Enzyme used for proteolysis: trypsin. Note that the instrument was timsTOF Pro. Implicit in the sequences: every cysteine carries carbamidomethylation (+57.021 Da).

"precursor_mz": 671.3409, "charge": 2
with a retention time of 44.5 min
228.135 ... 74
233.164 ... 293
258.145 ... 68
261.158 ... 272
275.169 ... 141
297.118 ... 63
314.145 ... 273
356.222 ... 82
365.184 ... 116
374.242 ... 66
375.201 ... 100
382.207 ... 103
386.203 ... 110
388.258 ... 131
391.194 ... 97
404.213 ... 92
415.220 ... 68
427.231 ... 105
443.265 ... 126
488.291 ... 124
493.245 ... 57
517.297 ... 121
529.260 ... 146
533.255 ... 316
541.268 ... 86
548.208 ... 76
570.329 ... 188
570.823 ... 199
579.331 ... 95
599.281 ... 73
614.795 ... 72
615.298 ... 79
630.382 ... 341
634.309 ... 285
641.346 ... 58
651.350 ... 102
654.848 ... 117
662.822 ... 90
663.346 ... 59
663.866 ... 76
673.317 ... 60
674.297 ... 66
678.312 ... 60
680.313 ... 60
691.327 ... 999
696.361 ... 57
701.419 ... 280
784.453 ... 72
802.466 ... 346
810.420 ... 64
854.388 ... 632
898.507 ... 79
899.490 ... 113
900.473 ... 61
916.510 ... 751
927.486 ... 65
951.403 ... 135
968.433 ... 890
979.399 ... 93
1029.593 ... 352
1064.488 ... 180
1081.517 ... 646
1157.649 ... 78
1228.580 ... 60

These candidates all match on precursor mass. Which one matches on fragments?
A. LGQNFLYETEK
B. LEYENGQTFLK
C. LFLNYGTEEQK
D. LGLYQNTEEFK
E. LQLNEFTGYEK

C, namely LFLNYGTEEQK. Looking at matched b and y ions, we get 2 for A, 2 for B, 15 for C, 2 for D and 2 for E.

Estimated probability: 99%
Fragment assignments: internal LN 228.14, a2 233.16, y2-NH3 258.15, b2 261.16, y2 275.17, b3 374.24, internal FLN 375.20, y3-H2O 386.20, y3 404.21, b4 488.29, y4 533.26, y9 2+ 541.27, y10 2+ 614.80, y10 2+ isotope 615.30, y5 634.31, b5 651.35, p-NH3 2+ 662.82, y6-H2O 673.32, y6-NH3 674.30, y6 691.33, y7 854.39, y8-NH3 951.40, y8 968.43, y9-NH3 1064.49, y9 1081.52, y10 1228.58